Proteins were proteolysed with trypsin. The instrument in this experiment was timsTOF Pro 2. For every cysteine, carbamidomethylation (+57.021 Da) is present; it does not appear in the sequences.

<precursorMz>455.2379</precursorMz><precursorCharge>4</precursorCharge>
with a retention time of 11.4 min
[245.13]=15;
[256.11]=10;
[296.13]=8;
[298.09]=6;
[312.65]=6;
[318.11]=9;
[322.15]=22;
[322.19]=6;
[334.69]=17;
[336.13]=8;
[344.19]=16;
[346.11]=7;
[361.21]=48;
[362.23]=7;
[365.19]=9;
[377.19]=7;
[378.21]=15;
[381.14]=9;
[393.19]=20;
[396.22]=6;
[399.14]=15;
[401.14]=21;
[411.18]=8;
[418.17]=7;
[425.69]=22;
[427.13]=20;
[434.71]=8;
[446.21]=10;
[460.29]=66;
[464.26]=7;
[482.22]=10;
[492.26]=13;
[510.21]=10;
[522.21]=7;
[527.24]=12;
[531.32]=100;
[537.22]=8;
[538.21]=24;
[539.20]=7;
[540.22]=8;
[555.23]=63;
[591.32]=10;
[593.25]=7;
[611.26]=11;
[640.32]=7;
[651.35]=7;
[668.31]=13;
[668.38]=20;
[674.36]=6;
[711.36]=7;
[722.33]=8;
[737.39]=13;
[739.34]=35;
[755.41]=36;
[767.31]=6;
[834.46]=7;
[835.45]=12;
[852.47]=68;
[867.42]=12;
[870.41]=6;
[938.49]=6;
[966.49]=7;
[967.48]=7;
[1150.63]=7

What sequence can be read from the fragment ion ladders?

Neutral mass 1816.922 Da (precursor m/z 455.2379, 4+).

We read the y series from the C-terminus, starting from water plus a proton (19.018):
y(n) 361.21: +342.19 = tentatively R + W, order unknown
y(n) 460.29: +99.08 = V
y(n) 531.32: +71.03 = A
y(n) 668.38: +137.06 = H
y(n) 755.41: +87.03 = S
y(n) 852.47: +97.06 = P
y(n) 1150.63: +298.16 = unidentified residues
The whole peptide (MH+) lies 667.30 above the last y ion, matching unidentified residues

We read the b series from the N-terminus, starting from a proton (1.007):
b(n) 418.17: +417.16 = unidentified residues
b(n) 555.23: +137.06 = H
b(n) 668.31: +113.08 = L/I
b(n) 739.34: +71.03 = A
b(n) 867.42: +128.08 = Q
b(n) 966.49: +99.07 = V

That gives [gap 417.16]HLAQVPSHAV[gap 342.19]; these steps do not settle the rest. Leu and Ile weigh the same, so both are written L.

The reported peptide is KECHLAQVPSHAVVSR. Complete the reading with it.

KEC[Carbamidomethyl] accounts for the 417.16 gap (calc. 417.168).
VSR accounts for the 342.19 gap (calc. 342.202).
Whole peptide: calculated 1816.937 Da, measured 1816.922.

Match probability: 99%
Ion assignments:
* 361.21 = y3 +VSR
* 460.29 = y4 +V
* 531.32 = y5 +A
* 668.38 = y6 +H
* 334.69 = y6++
* 755.41 = y7 +S
* 378.21 = y7++
* 852.47 = y8 +P
* 1150.63 = y11 +AQV
* 418.17 = b3 +KEC
* 555.23 = b4 +H
* 668.31 = b5 +L
* 739.34 = b6 +A
* 867.42 = b7 +Q
* 966.49 = b8 +V
* 245.13 = y2-NH3
* 344.19 = y3-NH3
* 651.35 = y6-NH3
* 737.39 = y7-H2O
* 834.46 = y8-H2O
* 835.45 = y8-NH3
* 401.14 = b3-NH3
* 537.22 = b4-H2O
* 538.21 = b4-NH3
* 722.33 = b6-NH3
* 425.69 = b7-NH3++
* 527.24 = a4
* 640.32 = a5
* 711.36 = a6
* 938.49 = a8
* 298.09 = int(CH)
* 322.15 = int(PSH)
* 322.19 = int(HLA)
* 393.19 = int(PSHA)
* 396.22 = int(AQVP)
* 411.18 = int(CHL)
* 482.22 = int(CHLA)
* 492.26 = int(PSHAV)
* 540.22 = int(ECHL)
* 591.32 = int(PSHAVV)